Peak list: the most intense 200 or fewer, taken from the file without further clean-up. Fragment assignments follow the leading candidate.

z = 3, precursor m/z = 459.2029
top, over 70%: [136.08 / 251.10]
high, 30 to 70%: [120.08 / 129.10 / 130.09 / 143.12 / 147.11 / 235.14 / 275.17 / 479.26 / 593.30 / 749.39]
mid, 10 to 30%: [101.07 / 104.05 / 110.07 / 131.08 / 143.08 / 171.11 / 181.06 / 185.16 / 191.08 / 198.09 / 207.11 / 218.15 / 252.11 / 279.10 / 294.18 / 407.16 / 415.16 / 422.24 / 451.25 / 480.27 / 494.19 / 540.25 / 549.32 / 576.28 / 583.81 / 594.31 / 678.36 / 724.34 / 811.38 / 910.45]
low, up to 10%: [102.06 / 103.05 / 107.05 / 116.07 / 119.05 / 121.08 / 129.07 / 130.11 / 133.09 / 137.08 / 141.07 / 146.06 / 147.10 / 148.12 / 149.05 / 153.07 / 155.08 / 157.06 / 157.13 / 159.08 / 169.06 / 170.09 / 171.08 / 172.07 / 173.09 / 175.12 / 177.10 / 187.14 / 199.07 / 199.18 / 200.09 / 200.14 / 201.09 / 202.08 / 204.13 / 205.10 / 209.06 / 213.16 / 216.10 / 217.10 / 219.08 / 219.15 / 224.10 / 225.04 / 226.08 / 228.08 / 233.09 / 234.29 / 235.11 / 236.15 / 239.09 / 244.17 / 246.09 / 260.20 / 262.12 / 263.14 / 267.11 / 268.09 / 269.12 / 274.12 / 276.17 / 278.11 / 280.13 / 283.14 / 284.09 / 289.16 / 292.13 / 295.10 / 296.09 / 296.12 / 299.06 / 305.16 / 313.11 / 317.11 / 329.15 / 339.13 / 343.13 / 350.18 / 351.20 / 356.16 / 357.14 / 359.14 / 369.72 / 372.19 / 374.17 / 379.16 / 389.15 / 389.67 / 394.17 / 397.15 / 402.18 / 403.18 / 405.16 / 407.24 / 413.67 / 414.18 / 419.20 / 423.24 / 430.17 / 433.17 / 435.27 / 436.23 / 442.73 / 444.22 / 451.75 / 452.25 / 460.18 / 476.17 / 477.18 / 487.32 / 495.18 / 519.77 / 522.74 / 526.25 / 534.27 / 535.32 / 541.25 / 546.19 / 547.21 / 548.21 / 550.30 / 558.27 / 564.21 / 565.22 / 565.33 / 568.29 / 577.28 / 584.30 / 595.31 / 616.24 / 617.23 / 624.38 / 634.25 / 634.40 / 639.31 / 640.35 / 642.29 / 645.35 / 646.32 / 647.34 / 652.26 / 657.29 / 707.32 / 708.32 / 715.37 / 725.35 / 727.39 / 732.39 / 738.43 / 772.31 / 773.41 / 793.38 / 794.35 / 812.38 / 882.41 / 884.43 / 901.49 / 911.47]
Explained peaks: 147.11 y1, 218.15 y2, 275.17 y3, 422.24 y4, 479.26 y5, 593.30 y6, 724.34 y7, 811.38 y8, 882.41 y9, 279.10 b2, 407.16 b3, 494.19 b4, 652.26 b6, 129.10 y1-H2O, 130.09 y1-NH3, 200.14 y2-H2O, 576.28 y6-NH3, 707.32 y7-NH3, 794.35 y8-NH3, 540.25 y11-H2O^2+, 389.15 b3-H2O, 476.17 b4-H2O, 547.21 b5-H2O, 634.25 b6-H2O, 251.10 a2, 379.16 a3, 129.07 int. GA, 131.08 int. SA-CO, 141.07 int. SA-H2O, 159.08 int. SA, 172.07 int. NG, 177.10 int. GF-CO, 191.08 int. SM-CO, 198.09 int. QS-H2O, 205.10 int. GF, 216.10 int. QS, 219.08 int. SM, 246.09 int. MN, 262.12 int. GFG, 292.13 int. YQ, 374.17 int. QSAS, 101.07 imm Q, 104.05 imm M, 120.08 imm F, 136.08 imm Y, 121.08 imm F M+1, 130.11 y1-H2O M+1, 137.08 imm Y M+1, 148.12 y1 M+1, 217.10 int. QS M+1, 252.11 a2 M+1, 276.17 y3 M+1, 423.24 y4 M+1, 477.18 b4-H2O M+1, 480.27 y5 M+1, 548.21 b5-H2O M+1, 577.28 y6-NH3 M+1, 594.31 y6 M+1, 595.31 y6 M+2, 708.32 y7-NH3 M+1, 812.38 y8 M+1
Shortlist:
1. DYQSASMNGFGAK | 0.99
Chemical formula: C58H86N16O21S | Monoisotopic mass: 1374.5874 Da | Intensity explained: 56% | Bond coverage: 11 of 12 | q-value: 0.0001 | Precursor neutral mass: 1374.587 Da | Stretches of unproven order: D1-Y2

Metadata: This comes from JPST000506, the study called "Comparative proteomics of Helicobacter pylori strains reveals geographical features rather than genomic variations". Conditions of this sample: organism: Helicobacter pylori. Digestion enzyme: trypsin.